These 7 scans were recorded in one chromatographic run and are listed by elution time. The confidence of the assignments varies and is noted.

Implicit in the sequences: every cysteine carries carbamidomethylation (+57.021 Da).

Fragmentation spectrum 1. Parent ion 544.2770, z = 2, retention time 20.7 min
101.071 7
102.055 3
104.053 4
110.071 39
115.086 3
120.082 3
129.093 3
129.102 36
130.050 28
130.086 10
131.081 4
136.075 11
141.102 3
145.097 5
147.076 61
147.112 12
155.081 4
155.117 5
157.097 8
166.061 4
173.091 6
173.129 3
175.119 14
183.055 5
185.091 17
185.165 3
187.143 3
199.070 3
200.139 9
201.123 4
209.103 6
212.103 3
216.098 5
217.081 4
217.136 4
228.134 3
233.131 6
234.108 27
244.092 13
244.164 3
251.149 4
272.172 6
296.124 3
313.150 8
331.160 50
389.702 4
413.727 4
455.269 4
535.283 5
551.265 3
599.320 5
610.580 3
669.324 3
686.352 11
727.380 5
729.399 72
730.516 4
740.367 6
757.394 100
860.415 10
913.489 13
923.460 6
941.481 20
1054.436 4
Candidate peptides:
- NLGR(me)GSSAPSQ: probable
Intensity explained: 63% | Precursor neutral mass: 1086.539 Da | Residues whose order the peaks leave open: N1-L2, G3-R4, G5-S6
Peak annotations:
| m/z | ion |
|---|---|
| 147.08 | y1 |
| 234.11 | y2 |
| 331.16 | y3 |
| 860.42 | y9 |
| 228.13 | b2 |
| 455.27 | b4 |
| 599.32 | b6 |
| 686.35 | b7 |
| 757.39 | b8 |
| 941.48 | b10 |
| 130.05 | y1-NH3 |
| 216.10 | y2-H2O |
| 217.08 | y2-NH3 |
| 313.15 | y3-H2O |
| 669.32 | b7-NH3 |
| 740.37 | b8-NH3 |
| 923.46 | b10-H2O |
| 200.14 | a2 |
| 729.40 | a8 |
| 535.28 | p-H2O 2+ |
| 157.10 | int PS-CO |
| 185.09 | int PS |
| 101.07 | Imm-Q |

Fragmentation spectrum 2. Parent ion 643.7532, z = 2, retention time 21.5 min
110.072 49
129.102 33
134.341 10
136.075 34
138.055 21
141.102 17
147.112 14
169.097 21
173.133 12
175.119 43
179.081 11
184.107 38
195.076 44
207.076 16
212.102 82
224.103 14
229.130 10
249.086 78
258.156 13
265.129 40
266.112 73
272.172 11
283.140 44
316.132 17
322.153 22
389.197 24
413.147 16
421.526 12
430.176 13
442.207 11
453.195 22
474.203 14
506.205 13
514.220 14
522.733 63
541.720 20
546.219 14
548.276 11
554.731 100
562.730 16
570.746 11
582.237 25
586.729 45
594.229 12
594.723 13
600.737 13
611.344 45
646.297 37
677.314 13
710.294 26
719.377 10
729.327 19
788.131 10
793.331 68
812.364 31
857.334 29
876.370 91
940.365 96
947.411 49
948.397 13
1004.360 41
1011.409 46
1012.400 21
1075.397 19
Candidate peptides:
- NPAMM(diox)QEMM(ox)R: favoured
- NPAM(diox)MQEMM(ox)R: outside chance
Positional isomers that this scan does not fully resolve.
Precursor neutral mass: 1285.492 Da
Peak annotations (first sequence):
| m/z | ion |
|---|---|
| 175.12 | y1 |
| 322.15 | y2 |
| 453.20 | y3 |
| 582.24 | y4 |
| 710.29 | y5 |
| 1004.36 | y7 |
| 1075.40 | y8 |
| 586.73 | y9 2+ |
| 212.10 | b2 |
| 283.14 | b3 |
| 258.16 | y2-CH4SO |
| 389.20 | y3-CH4SO |
| 646.30 | y5-CH4SO |
| 940.37 | y7-CH4SO |
| 1011.41 | y8-CH4SO |
| 554.73 | y9-CH4SO 2+ |
| 195.08 | b2-NH3 |
| 265.13 | b3-H2O |
| 266.11 | b3-NH3 |
| 184.11 | a2 |

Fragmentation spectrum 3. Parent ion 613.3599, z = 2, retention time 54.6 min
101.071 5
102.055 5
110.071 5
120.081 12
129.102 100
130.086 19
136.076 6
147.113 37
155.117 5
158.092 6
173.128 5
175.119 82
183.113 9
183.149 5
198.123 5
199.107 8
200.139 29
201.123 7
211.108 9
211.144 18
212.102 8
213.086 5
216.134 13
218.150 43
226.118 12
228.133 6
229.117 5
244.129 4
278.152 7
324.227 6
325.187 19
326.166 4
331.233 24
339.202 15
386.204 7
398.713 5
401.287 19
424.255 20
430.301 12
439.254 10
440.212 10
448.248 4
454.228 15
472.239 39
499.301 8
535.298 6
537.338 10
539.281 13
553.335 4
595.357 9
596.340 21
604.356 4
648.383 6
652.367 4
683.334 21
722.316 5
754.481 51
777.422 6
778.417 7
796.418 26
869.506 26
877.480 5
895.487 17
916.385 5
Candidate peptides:
- (fo)-LSKDPNIVIAK: probable
Intensity explained: 66% | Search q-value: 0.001 | Precursor neutral mass: 1224.705 Da | Residues whose order the peaks leave open: L1-S2, P5-N6
Peak annotations:
| m/z | ion |
|---|---|
| 147.11 | y1 |
| 218.15 | y2 |
| 331.23 | y3 |
| 430.30 | y4 |
| 754.48 | y7 |
| 869.51 | y8 |
| 499.30 | y9 2+ |
| 229.12 | b2 |
| 472.24 | b4 |
| 683.33 | b6 |
| 796.42 | b7 |
| 398.71 | b7 2+ |
| 895.49 | b8 |
| 448.25 | b8 2+ |
| 129.10 | y1-H2O |
| 130.09 | y1-NH3 |
| 200.14 | y2-H2O |
| 211.11 | b2-H2O |
| 339.20 | b3-H2O |
| 454.23 | b4-H2O |
| 877.48 | b8-H2O |
| 201.12 | a2 |
| 604.36 | p-H2O 2+ |
| 198.12 | int SK-H2O |
| 212.10 | int PN |
| 213.09 | int DP |
| 216.13 | int SK |
| 228.13 | int NI |
| 244.13 | int KD |
| 325.19 | int PNI |
| 424.26 | int PNIV |
| 440.21 | int DPNI |
| 537.34 | int PNIVI |

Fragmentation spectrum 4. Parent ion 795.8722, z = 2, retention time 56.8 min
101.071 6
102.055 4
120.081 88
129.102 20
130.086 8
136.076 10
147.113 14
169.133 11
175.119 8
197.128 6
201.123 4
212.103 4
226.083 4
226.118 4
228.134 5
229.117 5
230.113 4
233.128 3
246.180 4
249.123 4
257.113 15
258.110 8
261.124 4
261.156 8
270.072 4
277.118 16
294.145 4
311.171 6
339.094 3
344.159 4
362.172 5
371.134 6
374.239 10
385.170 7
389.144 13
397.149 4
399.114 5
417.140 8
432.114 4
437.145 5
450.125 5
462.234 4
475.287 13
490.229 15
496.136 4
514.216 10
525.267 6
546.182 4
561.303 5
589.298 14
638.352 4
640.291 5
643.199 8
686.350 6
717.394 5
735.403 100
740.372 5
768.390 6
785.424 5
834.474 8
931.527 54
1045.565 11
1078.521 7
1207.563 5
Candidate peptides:
- D(-h2o)GDFENPVPYTGAVK: uncertain
- DGD(-h2o)FENPVPYTGAVK: uncertain
Positional isomers that this scan does not fully resolve.
Precursor neutral mass: 1589.730 Da
Peak annotations (first sequence):
| m/z | ion |
|---|---|
| 147.11 | y1 |
| 246.18 | y2 |
| 374.24 | y4 |
| 475.29 | y5 |
| 638.35 | y6 |
| 735.40 | y7 |
| 834.47 | y8 |
| 931.53 | y9 |
| 1045.57 | y10 |
| 270.07 | b3 |
| 417.14 | b4 |
| 546.18 | b5 |
| 129.10 | y1-H2O |
| 130.09 | y1-NH3 |
| 717.39 | y7-H2O |
| 643.20 | b6-NH3 |
| 389.14 | a4 |
| 169.13 | int PV-CO |
| 197.13 | int PV |
| 212.10 | int NP |
| 228.13 | int GAV |
| 230.11 | int TGA |
| 233.13 | int PY-CO |
| 249.12 | int FE-CO |
| 261.12 | int PY |
| 277.12 | int FE |
| 311.17 | int NPV |
| 344.16 | int PYT-H2O |
| 362.17 | int PYT |
| 490.23 | int PYTGA |
| 589.30 | int PYTGAV |
| 102.06 | Imm-E |
| 120.08 | Imm-F |
| 136.08 | Imm-Y |

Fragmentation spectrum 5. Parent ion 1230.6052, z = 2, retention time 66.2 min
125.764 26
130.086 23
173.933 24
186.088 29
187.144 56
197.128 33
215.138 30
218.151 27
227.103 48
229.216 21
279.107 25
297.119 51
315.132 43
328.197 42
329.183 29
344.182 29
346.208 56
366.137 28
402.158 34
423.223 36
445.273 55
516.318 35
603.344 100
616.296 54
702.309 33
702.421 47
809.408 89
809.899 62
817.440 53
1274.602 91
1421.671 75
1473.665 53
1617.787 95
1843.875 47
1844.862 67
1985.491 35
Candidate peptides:
- TIEGQSPEPVFGDADVDVSAVQAK via the M+1 peak: secure
Intensity explained: 78% | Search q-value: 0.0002 | Precursor neutral mass: 2459.196 Da (M+1 peak) | Residues whose order the peaks leave open: T1-I2, G4-S6, P7-E8, P9-V10, G12-V16, A23-K24
Peak annotations:
| m/z | ion |
|---|---|
| 218.15 | y2 |
| 346.21 | y3 |
| 445.27 | y4 |
| 516.32 | y5 |
| 603.34 | y6 |
| 702.42 | y7 |
| 817.44 | y8 |
| 1274.60 | y13 |
| 1421.67 | y14 |
| 1617.79 | y16 |
| 809.41 | y16 2+ |
| 1843.88 | y18 |
| 215.14 | b2 |
| 344.18 | b3 |
| 616.30 | b6 |
| 130.09 | y1-NH3 |
| 328.20 | y3-H2O |
| 329.18 | y3-NH3 |
| 197.13 | b2-H2O |
| 187.14 | a2 |
| 186.09 | int GQ |
| 227.10 | int PE |
| 297.12 | int EGQ-H2O |
| 315.13 | int EGQ |
| 402.16 | int EGQS |
| 423.22 | int PEPV |

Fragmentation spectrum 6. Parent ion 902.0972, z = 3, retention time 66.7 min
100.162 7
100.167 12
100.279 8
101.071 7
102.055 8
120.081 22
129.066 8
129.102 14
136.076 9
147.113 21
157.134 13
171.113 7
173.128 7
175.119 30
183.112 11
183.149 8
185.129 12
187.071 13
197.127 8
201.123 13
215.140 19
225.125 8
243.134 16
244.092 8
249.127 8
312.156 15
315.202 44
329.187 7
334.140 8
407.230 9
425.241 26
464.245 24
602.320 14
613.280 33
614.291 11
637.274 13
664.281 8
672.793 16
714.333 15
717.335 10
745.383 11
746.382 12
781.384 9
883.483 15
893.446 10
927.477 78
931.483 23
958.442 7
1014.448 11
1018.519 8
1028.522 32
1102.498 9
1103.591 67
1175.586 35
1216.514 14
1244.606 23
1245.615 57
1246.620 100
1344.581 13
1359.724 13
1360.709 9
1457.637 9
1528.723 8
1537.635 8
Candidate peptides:
- GAGEEEGRDISN(deam)GALAFTPLDTADPAK via the M+1 peak: probable
Intensity explained: 54% | Precursor neutral mass: 2703.270 Da (M+1 peak) | Residues whose order the peaks leave open: G1-A2, G3-I10, S11-N12, P19-L20, T22-D24, P25-A26
Peak annotations:
| m/z | ion |
|---|---|
| 147.11 | y1 |
| 315.20 | y3 |
| 602.32 | y6 |
| 717.34 | y7 |
| 927.48 | y9 |
| 464.25 | y9 2+ |
| 1028.52 | y10 |
| 1175.59 | y11 |
| 1246.62 | y12 |
| 1359.72 | y13 |
| 129.07 | b2 |
| 1014.45 | b10 |
| 1216.51 | b12 |
| 637.27 | b13 2+ |
| 1344.58 | b14 |
| 672.79 | b14 2+ |
| 1457.64 | b15 |
| 129.10 | y1-H2O |
| 201.12 | y2-NH3 |
| 893.45 | y18-NH3 2+ |
| 664.28 | b14-NH3 2+ |
| 101.07 | a2 |
| 157.13 | int AL-CO |
| 185.13 | int AL |
| 187.07 | int GE |
| 244.09 | int N(deam)GA |
| 613.28 | int PLDTAD |
| 102.06 | Imm-E |
| 120.08 | Imm-F |

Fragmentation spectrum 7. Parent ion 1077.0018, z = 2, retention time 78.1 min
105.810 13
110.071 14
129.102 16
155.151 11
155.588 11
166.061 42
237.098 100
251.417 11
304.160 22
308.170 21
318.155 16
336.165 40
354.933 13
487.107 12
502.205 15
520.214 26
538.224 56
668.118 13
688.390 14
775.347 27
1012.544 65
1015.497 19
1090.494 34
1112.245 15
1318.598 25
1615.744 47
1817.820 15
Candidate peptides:
- (fo)-HAVSDPSILDSLDLNEDER: uncertain
Precursor neutral mass: 2151.989 Da
Peak annotations:
| m/z | ion |
|---|---|
| 304.16 | y2 |
| 775.35 | y6 |
| 1090.49 | y9 |
| 1318.60 | y11 |
| 1817.82 | y16 |
| 166.06 | b1 |
| 237.10 | b2 |
| 336.17 | b3 |
| 538.22 | b5 |
| 318.16 | b3-H2O |
| 520.21 | b5-H2O |
| 308.17 | a3 |
| 110.07 | Imm-H |

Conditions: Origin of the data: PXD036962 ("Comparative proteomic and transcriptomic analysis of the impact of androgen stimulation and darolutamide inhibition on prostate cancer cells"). Organism(s): Homo sapiens. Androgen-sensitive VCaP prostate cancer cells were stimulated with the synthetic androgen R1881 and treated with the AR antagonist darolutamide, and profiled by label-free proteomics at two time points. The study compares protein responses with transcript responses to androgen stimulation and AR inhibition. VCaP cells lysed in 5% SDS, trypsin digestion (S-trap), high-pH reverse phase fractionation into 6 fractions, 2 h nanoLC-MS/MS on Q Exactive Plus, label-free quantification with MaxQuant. Experimental condition: strain: VCaP; material: prostate cancer cell line. The protein sample was treated with trypsin for digestion. Instrument: Q Exactive Plus (fragmentation by HCD).